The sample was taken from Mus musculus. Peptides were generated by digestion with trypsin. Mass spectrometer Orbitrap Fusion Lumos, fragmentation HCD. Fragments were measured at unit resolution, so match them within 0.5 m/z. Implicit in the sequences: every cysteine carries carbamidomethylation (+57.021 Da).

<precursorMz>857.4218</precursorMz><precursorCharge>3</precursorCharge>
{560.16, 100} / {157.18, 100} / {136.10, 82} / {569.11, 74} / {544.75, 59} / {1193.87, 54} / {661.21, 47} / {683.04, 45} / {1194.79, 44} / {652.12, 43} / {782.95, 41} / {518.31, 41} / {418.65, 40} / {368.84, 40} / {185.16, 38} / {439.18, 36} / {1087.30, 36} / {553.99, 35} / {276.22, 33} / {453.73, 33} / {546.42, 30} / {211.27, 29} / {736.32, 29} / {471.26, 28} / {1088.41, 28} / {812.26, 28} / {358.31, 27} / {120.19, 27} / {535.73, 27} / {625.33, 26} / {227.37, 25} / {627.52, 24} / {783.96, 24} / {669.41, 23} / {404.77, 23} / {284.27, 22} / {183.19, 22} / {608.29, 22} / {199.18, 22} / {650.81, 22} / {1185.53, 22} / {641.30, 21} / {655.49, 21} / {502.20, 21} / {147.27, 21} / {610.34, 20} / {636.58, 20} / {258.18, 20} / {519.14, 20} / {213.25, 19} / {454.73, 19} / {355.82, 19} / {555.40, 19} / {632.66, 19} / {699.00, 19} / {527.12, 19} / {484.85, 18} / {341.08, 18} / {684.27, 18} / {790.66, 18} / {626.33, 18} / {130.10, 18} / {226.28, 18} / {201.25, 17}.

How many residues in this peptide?
21 residues.

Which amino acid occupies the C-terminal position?
K, that is, lysine.

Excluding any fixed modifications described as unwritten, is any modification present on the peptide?
No, nothing to report.

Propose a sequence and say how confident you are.
ALPLFLHQVAETYFQEEDYEK
Assignment confidence: 99%

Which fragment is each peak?
157.18 a2, 136.10 Imm-Y, 1193.87 y19^2+, 661.21 b12^2+, 683.04 y5, 185.16 b2, 439.18 y3, 1087.30 y8, 553.99 y4, 276.22 y2, 812.26 y6, 120.19 Imm-F, 655.49 b6, 610.34 b11^2+

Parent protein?
Consortin (Cnst, Q8CBC4), residues 180 to 200.

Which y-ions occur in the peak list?
y2, y3, y4, y5, y6, y8 and y19.